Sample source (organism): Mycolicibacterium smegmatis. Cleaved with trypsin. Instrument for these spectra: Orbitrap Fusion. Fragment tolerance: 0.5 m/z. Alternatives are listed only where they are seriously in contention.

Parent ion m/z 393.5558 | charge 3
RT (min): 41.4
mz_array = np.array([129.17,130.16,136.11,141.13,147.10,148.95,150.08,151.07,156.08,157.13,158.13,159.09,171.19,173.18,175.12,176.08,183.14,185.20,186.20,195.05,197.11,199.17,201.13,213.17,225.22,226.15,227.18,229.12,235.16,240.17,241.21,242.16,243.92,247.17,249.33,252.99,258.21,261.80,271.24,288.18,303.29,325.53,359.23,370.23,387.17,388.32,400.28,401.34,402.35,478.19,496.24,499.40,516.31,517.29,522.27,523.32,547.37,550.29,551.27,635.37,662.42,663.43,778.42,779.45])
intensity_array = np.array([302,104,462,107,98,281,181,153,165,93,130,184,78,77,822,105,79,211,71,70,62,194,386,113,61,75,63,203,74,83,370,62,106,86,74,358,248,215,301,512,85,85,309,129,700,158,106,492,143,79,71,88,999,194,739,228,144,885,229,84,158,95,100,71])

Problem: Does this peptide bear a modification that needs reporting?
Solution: No reportable modification.

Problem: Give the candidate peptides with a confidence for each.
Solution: TREYIDIIR (prob. 0.99)

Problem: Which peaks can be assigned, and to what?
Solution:
* 175.12 = y1+
* 288.18 = y2+
* 401.34 = y3+
* 201.13 = y3++
* 516.31 = y4+
* 258.21 = b2+
* 387.17 = b3+
* 550.29 = b4+
* 778.42 = b6+
* 158.13 = y1-NH3+
* 240.17 = b2-H2O+
* 359.23 = a3+
* 136.11 = imm Y
* 388.32 = b3+ isotope
* 402.35 = y3+ isotope
* 517.29 = y4+ isotope
* 551.27 = b4+ isotope

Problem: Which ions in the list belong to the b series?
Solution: b2, b3, b4 and b6.

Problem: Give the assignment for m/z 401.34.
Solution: That peak, m/z 401.34, is y3+: the last 3 residues (IIR), charge 1+.